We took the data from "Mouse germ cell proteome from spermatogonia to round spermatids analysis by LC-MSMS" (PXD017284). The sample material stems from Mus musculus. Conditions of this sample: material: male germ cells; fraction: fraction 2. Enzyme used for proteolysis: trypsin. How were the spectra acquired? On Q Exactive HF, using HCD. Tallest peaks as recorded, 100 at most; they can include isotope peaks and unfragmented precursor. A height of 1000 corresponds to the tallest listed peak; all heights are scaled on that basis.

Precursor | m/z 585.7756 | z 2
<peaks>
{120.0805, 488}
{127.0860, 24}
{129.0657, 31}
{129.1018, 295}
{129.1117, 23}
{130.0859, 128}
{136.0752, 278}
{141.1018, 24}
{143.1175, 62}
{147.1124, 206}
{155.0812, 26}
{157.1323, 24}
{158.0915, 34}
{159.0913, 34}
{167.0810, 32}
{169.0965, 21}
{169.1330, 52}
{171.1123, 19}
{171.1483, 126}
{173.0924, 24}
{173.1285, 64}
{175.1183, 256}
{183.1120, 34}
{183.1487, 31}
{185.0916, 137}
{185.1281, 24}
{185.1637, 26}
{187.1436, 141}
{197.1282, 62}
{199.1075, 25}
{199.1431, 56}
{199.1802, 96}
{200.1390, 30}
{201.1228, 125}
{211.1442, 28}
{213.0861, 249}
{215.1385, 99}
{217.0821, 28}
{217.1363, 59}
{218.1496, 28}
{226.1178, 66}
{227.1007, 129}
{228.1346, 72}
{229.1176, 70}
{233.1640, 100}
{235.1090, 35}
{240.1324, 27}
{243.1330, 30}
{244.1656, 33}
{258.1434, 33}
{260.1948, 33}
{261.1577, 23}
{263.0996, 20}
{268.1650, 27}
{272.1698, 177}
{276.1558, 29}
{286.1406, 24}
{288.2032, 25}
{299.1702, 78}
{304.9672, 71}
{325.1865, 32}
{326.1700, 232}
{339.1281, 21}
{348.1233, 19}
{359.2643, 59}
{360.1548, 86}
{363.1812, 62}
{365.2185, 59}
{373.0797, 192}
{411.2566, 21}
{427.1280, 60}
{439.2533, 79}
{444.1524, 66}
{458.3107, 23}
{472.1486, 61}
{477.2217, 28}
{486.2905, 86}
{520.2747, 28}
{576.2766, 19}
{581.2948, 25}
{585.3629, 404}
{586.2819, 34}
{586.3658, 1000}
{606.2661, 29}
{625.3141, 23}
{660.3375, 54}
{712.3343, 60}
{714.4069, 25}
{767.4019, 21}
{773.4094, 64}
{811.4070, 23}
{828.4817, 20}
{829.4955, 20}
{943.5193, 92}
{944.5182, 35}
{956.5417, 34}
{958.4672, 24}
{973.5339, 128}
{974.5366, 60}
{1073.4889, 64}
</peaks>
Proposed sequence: PDFVMTDFAK (99%)
Formula: C54H79N11O16S; Mass error: -5.2 ppm; Intensity explained: 25%; Bond coverage: 8 of 9; Protein: Ubiquitin-like modifier-activating enzyme 1 (Uba1, Q02053); Residues: 313-322; Neutral mass: 1169.537 Da; Residues whose order the peaks leave open: T6-D7
Annotated peaks:
147.1124,y1+
218.1496,y2+
365.2185,y3+
581.2948,y5+
712.3343,y6+
811.4070,y7+
958.4672,y8+
1073.4889,y9+
213.0861,b2+
360.1548,b3+
129.1018,y1-H2O+
130.0859,y1-NH3+
200.1390,y2-H2O+
201.1228,y2-NH3+
185.0916,a2+
348.1233,internal MTD
120.0805,immonium F